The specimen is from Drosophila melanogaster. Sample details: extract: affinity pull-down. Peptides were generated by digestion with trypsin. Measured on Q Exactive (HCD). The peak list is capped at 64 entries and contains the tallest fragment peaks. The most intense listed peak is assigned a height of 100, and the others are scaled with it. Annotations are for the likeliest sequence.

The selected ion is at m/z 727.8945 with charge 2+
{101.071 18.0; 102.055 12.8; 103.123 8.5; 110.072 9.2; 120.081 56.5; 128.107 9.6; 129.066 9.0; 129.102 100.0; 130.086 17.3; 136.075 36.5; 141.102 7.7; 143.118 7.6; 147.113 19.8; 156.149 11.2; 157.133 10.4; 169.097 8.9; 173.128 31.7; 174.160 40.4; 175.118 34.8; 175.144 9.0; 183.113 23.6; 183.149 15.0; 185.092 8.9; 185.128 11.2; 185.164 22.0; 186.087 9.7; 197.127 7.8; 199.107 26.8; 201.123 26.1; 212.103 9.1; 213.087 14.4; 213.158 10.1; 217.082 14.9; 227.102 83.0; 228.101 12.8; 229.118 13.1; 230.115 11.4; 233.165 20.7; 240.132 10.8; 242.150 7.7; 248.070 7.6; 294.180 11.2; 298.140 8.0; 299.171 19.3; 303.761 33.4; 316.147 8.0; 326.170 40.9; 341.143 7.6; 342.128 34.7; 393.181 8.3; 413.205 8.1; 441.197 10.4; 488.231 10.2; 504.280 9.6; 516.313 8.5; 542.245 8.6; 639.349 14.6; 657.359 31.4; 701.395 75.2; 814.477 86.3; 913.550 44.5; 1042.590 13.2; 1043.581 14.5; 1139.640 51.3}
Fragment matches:
y1: 175.118
y4: 516.313
y6: 701.395
y7: 814.477
y8: 913.550
y9: 1042.590
y10: 1139.640
b2: 201.123
b3: 316.147
b4: 413.205
b5: 542.245
b2-H2O: 183.113
b3-H2O: 298.140
a2: 173.128
internal-IGQ: 299.171
internal-PEV: 326.170
internal-DPE: 342.128
internal-DPEV: 441.197
imm Q: 101.071
imm E: 102.055
Possible sequences:
  VTDPEVIGQLVER (0.99)
Mods: none; Chemical formula: C63H107N17O22; Error: -2.2 ppm; Explained intensity: 41%; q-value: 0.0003; Neutral mass: 1453.774 Da; Stretches of unproven order: V1-T2, G8-Q9, L10-E12